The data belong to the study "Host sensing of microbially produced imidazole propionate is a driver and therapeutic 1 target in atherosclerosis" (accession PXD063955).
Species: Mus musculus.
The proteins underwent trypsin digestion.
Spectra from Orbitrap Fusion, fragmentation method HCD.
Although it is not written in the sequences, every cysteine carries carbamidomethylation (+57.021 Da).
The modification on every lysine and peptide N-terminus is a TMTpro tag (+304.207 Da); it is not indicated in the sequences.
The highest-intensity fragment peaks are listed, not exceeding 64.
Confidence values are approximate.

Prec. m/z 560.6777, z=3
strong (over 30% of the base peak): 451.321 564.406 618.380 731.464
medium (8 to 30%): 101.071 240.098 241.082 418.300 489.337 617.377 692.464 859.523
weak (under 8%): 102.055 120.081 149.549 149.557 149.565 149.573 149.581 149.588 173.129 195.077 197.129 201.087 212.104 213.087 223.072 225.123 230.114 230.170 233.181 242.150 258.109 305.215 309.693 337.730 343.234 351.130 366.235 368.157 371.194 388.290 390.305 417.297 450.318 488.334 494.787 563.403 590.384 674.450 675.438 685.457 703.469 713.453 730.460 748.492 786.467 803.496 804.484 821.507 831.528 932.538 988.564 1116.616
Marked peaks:
- 618.38: b3
- 451.32: y1
- 731.46: b4
- 564.41: y2
- 489.34: b2
- 418.30: b1
- 859.52: b5
- 240.10: int(QE-H2O)
- 101.07: imm(Q)
- 692.46: y3
- 590.38: a3
- 675.44: y3-NH3
- 258.11: int(QE)
- 821.51: y4
- 305.22: intact tag
- 988.56: b6
- 242.15: int(LQ)
- 102.06: imm(E)
- 703.47: a4
- 390.31: a1
- 803.50: y4-H2O
- 713.45: b4-H2O
- 831.53: a5
- 1116.62: b7
- 674.45: y3-H2O
- 230.11: int(QE-CO)
- 804.48: y4-NH3
- 932.54: y5-NH3
- 371.19: int(ELQ)
- 201.09: int(AE)
ID: LAELQEQLK - 0.99
Modified residues: only the fixed ones | Chemical formula: C63[13C]14H132N14[15N]4O22 | Calculated mass: 1679.0115 Da | Intensity explained: 79% | Backbone bonds with an ion: 8 of 8